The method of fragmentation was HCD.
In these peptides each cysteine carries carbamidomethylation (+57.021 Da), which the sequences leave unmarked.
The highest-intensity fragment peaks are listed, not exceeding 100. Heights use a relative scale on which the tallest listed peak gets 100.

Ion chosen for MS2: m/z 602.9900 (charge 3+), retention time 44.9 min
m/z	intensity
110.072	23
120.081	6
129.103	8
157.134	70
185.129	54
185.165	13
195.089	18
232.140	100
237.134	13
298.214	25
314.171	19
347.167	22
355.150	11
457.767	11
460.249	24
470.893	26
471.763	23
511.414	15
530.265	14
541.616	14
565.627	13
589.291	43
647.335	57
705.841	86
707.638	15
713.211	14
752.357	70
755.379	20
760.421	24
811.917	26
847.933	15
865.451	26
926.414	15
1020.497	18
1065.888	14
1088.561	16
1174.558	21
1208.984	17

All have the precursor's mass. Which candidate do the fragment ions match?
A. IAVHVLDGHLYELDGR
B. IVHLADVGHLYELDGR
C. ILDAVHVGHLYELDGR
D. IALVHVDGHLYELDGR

D: IALVHVDGHLYELDGR. Compare the matched b and y ions: 11 for A, 8 for B, 8 for C and 14 for D.

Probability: 0.99
Peaks accounted for: 110.072 -> imm H, 157.134 -> a2, 185.129 -> b2, 195.089 -> int(GH), 232.140 -> y2, 237.134 -> int(VH), 298.214 -> b3, 347.167 -> y3, 460.249 -> y4, 471.763 -> b9²⁺, 530.265 -> y9²⁺, 541.616 -> y14³⁺, 589.291 -> y5, 705.841 -> y12²⁺, 752.357 -> y6, 755.379 -> y13²⁺, 811.917 -> y14²⁺, 865.451 -> y7, 1174.558 -> y10